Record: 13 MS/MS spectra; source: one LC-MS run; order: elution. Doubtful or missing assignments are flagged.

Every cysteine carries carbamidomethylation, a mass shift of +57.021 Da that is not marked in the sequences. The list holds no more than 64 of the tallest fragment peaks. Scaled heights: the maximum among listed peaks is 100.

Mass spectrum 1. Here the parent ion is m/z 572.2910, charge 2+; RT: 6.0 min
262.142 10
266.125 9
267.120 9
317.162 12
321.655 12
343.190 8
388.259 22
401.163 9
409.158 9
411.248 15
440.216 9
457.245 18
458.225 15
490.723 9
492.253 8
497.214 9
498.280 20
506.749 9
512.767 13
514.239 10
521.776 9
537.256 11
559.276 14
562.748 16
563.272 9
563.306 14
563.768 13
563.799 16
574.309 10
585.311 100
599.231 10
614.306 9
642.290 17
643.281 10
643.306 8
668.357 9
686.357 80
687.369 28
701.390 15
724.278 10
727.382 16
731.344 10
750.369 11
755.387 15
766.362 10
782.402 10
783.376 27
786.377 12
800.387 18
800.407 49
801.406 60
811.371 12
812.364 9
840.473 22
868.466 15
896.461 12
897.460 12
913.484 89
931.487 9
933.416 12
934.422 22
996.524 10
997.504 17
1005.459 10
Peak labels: 411.248: y3 +HVR | 498.280: y4 +S | 585.311: y5 +S | 686.357: y6 +T | 800.407: y7 +N | 913.484: y8 +L | 457.245: y8(2+) | 521.776: y9(2+) +E | 458.225: b4 | 559.276: b5 +T | 668.357: y6-18 | 782.402: y7-18 | 783.376: y7-17 | 896.461: y8-17 | 512.767: y9-18(2+) | 440.216: b4-18 | 563.768: precursor-17(2+) | 897.460: y8-17+i
Call: TELNTSSHVR
Confidence in the match: 0.99
Other possibilities: none in contention
Backbone bonds with an ion: 7 of 9
Neutral mass: 1142.567 Da
Order taken from the database: H8-R10

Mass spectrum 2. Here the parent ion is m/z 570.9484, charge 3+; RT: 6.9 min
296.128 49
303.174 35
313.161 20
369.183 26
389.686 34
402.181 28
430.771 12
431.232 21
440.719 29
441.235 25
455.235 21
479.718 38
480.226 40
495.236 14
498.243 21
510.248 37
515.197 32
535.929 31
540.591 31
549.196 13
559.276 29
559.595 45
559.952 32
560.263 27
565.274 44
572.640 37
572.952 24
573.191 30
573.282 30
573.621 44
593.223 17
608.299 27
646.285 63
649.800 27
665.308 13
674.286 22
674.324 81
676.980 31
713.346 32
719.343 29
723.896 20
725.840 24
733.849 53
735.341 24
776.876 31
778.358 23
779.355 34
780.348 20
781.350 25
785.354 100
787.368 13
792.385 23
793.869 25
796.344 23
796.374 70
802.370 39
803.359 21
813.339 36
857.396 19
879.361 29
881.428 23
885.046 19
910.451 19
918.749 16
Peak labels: 303.174: y2 +QR | 431.232: y3 +Q | 674.324: y5 +NE | 802.370: y6 +Q | 649.800: y11(2+) | 313.161: b5(2+) | 796.374: b7 +GN | 455.235: b8(2+) +I | 785.354: y6-17 | 719.343: y12-17(2+) | 665.308: b6-17 | 778.358: b7-18 | 779.355: b7-17 | 389.686: b7-18(2+) | 510.248: b9-18(2+) | 565.274: precursor-17(3+)
Call: QQRPDGNIQNEQQR
Confidence in the match: 0.80
Other possibilities: none in contention
Neutral mass: 1709.823 Da

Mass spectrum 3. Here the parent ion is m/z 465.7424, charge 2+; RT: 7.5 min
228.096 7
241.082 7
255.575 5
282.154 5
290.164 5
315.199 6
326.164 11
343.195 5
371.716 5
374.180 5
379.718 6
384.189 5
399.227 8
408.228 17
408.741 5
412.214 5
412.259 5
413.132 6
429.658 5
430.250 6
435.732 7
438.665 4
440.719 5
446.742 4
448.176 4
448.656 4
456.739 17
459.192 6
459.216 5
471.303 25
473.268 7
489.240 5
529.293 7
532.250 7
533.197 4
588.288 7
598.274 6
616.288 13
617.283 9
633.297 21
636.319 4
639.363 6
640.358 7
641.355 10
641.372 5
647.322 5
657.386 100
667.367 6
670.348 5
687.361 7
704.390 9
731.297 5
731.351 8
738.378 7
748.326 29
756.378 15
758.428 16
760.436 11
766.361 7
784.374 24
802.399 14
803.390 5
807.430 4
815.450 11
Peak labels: 315.199: y3 +PAK | 471.303: y4 +R | 657.386: y5 +W | 758.428: y6 +T | 379.718: y6(2+) | 815.450: y7 +G | 408.228: y7(2+) | 616.288: b5 | 784.374: b7 +PA | 640.358: y5-17 | 399.227: y7-18(2+) | 598.274: b5-18 | 766.361: b7-18 | 588.288: a5 | 756.378: a7 | 456.739: precursor-18(2+)
Call: DGTWRPAK
Confidence in the match: 0.95
Other possibilities: none in contention
Backbone bonds with an ion: 6 of 7
Neutral mass: 929.470 Da
Order taken from the database: P6-A7

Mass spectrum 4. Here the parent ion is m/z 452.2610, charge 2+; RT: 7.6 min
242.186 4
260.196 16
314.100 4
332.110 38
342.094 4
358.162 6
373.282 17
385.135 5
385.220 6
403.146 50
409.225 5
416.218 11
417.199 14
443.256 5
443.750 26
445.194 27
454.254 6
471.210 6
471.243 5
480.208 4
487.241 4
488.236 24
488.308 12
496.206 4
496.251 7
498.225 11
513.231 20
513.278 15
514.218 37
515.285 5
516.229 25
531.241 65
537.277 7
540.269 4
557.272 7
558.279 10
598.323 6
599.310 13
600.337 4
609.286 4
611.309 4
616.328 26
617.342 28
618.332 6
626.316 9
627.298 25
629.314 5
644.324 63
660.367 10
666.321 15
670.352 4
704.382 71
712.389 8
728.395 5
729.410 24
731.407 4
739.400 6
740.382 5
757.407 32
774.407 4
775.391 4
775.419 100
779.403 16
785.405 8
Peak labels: 260.196: y2 +LK | 373.282: y3 +I | 488.308: y4 +D | 704.382: y6 +SE | 775.419: y7 +A | 416.218: b4 | 531.241: b5 +D | 644.324: b6 +I | 757.407: b7 +L | 242.186: y2-18 | 513.231: b5-18 | 514.218: b5-17 | 626.316: b6-18 | 627.298: b6-17 | 739.400: b7-18 | 740.382: b7-17 | 616.328: a6 | 729.410: a7 | 443.256: precursor-18(2+) | 443.750: precursor-17(2+) | 314.100: internal-SED-18 | 332.110: internal-SED | 358.162: internal-EDI | 403.146: internal-ASED | 445.194: internal-SEDI | 471.243: internal-EDIL
Call: KASEDILK
Confidence in the match: 0.98
Other possibilities: none in contention
Backbone bonds with an ion: 6 of 7
Neutral mass: 902.507 Da
Order taken from the database: S3-E4

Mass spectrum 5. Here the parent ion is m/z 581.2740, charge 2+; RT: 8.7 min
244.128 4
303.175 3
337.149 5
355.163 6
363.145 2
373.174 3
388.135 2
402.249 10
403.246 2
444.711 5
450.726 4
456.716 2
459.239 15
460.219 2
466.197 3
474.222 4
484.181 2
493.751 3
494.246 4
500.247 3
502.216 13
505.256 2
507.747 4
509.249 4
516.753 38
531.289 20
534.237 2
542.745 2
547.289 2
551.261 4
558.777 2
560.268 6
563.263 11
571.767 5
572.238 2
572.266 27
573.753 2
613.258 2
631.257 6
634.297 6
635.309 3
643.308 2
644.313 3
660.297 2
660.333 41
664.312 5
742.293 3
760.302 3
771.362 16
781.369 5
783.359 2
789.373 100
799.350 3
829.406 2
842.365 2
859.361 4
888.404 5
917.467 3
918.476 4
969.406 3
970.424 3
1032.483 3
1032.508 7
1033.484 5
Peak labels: 531.289: y4 | 660.333: y5 +E | 789.373: y6 +E | 917.467: y7 +K | 459.239: y7(2+) | 373.174: b3 +DEK | 502.216: b4 +E | 631.257: b5 +E | 643.308: y5-17 | 771.362: y6-18 | 450.726: y7-17(2+) | 355.163: b3-18 | 969.406: b8-18 | 474.222: a4 | 572.266: precursor-18(2+)
Call: DEKEEINER
Confidence in the match: 0.70
Other possibilities: none in contention
Neutral mass: 1160.533 Da

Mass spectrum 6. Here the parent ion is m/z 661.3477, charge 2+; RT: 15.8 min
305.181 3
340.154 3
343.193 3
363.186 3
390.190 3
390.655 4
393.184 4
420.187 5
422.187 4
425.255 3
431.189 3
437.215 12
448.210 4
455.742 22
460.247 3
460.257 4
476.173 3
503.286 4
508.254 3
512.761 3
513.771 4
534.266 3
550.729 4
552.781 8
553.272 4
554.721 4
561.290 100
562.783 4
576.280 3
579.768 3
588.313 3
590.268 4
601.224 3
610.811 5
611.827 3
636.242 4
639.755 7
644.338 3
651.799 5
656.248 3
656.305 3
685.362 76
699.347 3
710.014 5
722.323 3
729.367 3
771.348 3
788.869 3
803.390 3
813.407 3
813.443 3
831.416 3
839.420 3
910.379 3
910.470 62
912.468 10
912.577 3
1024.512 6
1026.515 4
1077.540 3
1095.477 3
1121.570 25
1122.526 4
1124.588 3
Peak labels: -
Call: no confident match
Neutral mass: 1320.681 Da

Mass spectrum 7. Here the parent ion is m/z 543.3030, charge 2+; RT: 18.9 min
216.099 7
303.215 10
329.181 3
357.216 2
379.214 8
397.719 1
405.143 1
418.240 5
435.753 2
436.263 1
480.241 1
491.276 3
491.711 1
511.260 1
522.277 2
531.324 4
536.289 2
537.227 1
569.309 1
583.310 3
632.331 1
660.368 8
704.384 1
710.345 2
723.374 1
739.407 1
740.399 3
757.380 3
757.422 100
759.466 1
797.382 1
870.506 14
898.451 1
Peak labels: 303.215: y2 +KR | 418.240: y3 +D | 531.324: y4 +I | 660.368: y5 +E | 757.422: y6 +P | 379.214: y6(2+) | 870.506: y7 +I | 435.753: y7(2+) | 216.099: b2 +SQ | 329.181: b3 +I | 739.407: y6-18 | 740.399: y6-17 | 491.276: y8-17(2+) | 357.216: internal-IDK | 583.310: internal-PEIDK
Call: SQIPEIDKR
Confidence in the match: 0.95
Other possibilities: none in contention
Backbone bonds with an ion: 6 of 8
Neutral mass: 1084.591 Da
Order taken from the database: S1-Q2, K8-R9

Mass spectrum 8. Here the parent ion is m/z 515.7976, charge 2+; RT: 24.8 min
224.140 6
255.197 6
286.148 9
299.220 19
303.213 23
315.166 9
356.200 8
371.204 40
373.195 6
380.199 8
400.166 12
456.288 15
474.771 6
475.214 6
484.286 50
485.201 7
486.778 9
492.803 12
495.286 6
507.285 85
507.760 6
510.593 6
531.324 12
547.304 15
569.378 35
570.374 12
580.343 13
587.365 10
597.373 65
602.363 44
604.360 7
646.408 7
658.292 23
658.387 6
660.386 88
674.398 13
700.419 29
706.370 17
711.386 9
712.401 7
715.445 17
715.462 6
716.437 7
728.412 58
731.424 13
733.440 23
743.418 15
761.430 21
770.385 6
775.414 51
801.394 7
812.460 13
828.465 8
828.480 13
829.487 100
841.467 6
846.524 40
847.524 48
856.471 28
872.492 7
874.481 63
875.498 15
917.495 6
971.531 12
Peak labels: 547.304: y4 | 660.386: y5 +L | 775.414: y6 +D | 874.481: y7 +V | 371.204: b3 +RVD | 484.286: b4 +L | 597.373: b5 +I | 728.412: b6 +M | 856.471: b7 +Q | 286.148: y2-17 | 580.343: b5-17 | 711.386: b6-17 | 356.200: b6-17(2+) | 569.378: a5 | 700.419: a6 | 828.480: a7 | 507.285: precursor-17(2+)
Call: RVDLIMQR
Confidence in the match: 0.99
Other possibilities: none in contention
Backbone bonds with an ion: 7 of 7
Neutral mass: 1029.581 Da
Order taken from the database: none

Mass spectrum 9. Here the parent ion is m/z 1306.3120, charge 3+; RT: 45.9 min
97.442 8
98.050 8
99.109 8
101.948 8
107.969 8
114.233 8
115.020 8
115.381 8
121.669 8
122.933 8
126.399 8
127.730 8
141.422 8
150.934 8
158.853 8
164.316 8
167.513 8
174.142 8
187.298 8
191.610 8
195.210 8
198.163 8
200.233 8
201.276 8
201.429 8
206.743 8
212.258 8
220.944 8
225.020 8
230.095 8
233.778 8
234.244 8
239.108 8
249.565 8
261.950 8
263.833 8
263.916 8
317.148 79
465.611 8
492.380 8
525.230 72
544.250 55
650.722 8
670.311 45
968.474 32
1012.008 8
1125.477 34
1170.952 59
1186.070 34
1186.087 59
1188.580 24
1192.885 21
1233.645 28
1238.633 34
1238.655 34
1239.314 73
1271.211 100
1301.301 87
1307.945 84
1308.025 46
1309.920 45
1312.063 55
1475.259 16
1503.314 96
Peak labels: -
Call: no reliable match
Neutral mass: 3915.914 Da

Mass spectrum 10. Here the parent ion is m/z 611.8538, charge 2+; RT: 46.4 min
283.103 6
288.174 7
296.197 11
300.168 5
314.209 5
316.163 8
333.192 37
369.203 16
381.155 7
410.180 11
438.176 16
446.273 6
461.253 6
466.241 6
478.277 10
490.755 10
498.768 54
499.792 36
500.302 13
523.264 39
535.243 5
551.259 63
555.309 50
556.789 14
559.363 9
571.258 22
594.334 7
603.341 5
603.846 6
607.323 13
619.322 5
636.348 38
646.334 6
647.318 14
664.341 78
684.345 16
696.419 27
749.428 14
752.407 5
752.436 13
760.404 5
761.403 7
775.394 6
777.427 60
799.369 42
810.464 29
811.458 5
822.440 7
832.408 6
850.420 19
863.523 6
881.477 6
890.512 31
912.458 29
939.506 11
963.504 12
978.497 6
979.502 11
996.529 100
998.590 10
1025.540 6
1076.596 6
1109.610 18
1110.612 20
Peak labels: -
Call: no reliable match
Neutral mass: 1221.693 Da

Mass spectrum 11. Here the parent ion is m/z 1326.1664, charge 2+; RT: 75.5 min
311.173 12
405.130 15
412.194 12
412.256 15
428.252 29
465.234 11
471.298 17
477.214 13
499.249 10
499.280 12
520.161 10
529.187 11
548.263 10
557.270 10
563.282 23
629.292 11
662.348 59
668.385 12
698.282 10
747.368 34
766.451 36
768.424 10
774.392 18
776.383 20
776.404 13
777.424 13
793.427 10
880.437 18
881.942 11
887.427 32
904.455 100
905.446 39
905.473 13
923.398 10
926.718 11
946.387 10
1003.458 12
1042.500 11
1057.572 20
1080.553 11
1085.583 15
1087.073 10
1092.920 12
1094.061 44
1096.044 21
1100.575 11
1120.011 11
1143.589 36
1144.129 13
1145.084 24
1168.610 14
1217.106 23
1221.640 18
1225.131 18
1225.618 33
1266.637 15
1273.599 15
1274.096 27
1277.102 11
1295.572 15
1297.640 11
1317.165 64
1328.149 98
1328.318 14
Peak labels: -
Call: unknown
Neutral mass: 2650.318 Da

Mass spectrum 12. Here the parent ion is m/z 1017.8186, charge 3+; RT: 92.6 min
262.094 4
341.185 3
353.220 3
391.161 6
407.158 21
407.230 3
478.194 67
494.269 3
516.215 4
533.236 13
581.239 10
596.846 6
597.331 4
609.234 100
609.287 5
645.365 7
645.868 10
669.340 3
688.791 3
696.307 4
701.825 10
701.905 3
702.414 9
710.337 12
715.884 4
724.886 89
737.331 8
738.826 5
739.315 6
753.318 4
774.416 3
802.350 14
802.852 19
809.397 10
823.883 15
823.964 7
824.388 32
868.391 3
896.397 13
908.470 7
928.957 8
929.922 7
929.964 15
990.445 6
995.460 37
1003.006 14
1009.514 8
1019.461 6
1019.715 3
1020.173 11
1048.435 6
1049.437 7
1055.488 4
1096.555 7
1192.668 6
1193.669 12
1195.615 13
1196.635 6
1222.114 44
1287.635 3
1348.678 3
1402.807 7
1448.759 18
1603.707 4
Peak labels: -
Call: no peptide assigned
Neutral mass: 3050.434 Da

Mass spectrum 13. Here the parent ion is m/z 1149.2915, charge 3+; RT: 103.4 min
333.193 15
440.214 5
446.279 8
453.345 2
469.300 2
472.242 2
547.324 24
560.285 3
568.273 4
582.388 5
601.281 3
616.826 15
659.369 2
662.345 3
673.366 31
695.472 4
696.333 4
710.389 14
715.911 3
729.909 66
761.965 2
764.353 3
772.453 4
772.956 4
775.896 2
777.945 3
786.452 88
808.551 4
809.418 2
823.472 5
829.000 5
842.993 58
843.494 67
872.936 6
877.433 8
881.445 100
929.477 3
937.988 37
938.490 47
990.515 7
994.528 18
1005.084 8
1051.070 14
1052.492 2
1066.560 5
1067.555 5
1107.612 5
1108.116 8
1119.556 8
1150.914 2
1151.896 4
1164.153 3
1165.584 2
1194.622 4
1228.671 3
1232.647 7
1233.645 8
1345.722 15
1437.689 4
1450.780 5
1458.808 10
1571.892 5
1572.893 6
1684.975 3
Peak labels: -
Call: no reliable match
Neutral mass: 3444.853 Da

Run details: The origin of the sample is Adineta vaga. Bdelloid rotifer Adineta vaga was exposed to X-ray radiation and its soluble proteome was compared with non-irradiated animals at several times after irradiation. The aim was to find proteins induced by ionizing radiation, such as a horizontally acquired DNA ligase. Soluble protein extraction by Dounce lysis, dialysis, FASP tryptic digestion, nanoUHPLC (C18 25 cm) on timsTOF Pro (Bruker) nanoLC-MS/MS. Protease: trypsin. Run on timsTOF Pro.